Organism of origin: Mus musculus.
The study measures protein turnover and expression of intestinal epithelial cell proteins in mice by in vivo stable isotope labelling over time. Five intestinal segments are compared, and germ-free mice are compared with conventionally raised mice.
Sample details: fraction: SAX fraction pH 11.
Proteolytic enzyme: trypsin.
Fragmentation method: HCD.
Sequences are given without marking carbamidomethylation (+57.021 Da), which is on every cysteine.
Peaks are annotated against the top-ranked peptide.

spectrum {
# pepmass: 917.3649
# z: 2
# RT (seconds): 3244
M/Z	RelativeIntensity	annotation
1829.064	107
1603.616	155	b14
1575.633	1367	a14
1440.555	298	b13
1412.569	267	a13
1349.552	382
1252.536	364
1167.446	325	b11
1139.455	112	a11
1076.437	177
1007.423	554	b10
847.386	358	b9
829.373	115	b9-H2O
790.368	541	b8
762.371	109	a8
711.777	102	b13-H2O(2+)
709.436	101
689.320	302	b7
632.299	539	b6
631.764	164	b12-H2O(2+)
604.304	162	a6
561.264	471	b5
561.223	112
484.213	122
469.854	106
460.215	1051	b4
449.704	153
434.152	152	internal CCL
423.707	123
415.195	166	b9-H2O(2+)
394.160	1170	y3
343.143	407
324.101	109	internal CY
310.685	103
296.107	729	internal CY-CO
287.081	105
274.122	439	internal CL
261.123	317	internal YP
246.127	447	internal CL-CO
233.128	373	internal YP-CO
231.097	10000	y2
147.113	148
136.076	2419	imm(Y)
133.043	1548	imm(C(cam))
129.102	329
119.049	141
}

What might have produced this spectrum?
1. SRTDTAGTGCCLCYPD (confident)

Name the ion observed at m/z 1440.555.
m/z 1440.555, ion b13, the first 13 residues (SRTDTAGTGCCLC), charge 1+.